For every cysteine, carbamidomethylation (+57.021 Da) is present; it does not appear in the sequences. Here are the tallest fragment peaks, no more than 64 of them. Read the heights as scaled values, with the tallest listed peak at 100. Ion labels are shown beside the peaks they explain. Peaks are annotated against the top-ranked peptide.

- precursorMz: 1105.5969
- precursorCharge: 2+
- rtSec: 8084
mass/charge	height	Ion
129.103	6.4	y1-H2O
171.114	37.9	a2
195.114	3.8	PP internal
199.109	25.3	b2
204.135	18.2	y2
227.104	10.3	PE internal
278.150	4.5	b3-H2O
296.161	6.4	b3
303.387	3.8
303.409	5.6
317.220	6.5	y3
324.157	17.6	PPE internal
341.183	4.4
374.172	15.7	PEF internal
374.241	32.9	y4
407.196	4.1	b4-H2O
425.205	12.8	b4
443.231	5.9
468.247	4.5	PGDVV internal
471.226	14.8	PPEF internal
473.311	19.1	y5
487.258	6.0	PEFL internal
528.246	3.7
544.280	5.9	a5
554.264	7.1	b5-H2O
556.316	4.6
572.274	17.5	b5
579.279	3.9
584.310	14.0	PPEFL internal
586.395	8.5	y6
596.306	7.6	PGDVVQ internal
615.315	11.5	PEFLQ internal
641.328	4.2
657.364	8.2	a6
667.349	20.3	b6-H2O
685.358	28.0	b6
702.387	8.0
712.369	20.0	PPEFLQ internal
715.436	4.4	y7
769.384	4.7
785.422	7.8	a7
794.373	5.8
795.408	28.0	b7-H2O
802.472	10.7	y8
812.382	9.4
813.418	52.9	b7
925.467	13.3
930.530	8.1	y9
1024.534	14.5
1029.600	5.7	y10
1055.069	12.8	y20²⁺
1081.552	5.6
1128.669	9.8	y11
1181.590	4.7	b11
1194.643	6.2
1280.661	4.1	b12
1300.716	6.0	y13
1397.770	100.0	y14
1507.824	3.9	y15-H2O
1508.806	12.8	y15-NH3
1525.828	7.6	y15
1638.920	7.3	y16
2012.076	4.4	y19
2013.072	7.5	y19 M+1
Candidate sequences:
#1 TPPEFLQPGDVVQSEIVGLGK 99%
Modified residues: none
Formula: C100H160N24O32
Precursor error: +7.3 ppm
Intensity explained: 87%
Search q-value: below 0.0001
Protein match: GH23390p (Dmel\CG6028, Q95SI7)
Position in protein: 265-285

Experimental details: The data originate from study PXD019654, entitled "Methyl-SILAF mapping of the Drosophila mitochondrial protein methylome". Organism: Drosophila melanogaster. enzyme=trypsin. MS2 fragmentation method: HCD.